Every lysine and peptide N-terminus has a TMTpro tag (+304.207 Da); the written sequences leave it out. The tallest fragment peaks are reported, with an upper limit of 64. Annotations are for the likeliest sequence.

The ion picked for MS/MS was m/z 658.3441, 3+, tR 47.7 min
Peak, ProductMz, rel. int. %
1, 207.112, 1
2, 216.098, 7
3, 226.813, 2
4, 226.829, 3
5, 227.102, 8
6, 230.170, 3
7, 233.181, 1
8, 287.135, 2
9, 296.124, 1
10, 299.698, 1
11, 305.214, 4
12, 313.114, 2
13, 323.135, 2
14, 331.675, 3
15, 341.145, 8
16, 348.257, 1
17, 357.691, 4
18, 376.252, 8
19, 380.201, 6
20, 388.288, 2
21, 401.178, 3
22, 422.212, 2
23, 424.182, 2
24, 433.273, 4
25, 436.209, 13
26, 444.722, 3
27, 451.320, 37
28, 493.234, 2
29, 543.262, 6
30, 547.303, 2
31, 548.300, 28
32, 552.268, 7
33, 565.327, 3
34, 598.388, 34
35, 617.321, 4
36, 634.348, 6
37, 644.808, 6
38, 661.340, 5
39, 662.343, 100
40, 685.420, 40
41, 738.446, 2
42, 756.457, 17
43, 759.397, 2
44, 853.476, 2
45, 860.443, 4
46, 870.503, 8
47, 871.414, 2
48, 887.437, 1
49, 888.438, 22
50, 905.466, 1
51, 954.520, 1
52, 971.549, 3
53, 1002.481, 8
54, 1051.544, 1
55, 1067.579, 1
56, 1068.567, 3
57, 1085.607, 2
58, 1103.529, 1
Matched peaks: 216.098: int(NT), 227.102: int(PE), 287.135: int(TNA), 299.698: y2^2, 305.214: cleaved tag, 323.135: int(NPE-H2O), 341.145: int(NPE), 348.257: a1, 376.252: b1, 401.178: int(NTNA), 433.273: b2, 451.320: y1, 548.300: b3, 598.388: y2, 634.348: a4, 662.343: b4, 685.420: y3, 738.446: y4-H2O, 756.457: y4, 759.397: b5, 853.476: y5-NH3, 860.443: a6, 870.503: y5, 871.414: b6-NH3, 888.438: b6, 954.520: y6-NH3, 971.549: y6, 1002.481: b7, 1067.579: y7-H2O, 1068.567: y7-NH3, 1103.529: b8
Candidate sequences:
- AGDNPENTNASFK: 99%
Mods: only the fixed ones; Monoisotopic mass: 1972.0147 Da; Error: -2.1 ppm; Protein: Uncharacterized protein (Bd2726, Q6MJP4); Residues whose order the peaks leave open: none

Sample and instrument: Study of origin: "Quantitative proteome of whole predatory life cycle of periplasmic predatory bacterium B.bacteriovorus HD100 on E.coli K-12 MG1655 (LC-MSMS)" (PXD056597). The sample analysed here came from Bdellovibrio bacteriovorus HD100. Conditions of this sample: strain: HD100 and K-12 MG1655; material: cell pellet; genotype: wild type; medium: Ca/HEPES buffer. The peptides come from proteins digested with trypsin. Spectra were acquired on Orbitrap Fusion Lumos.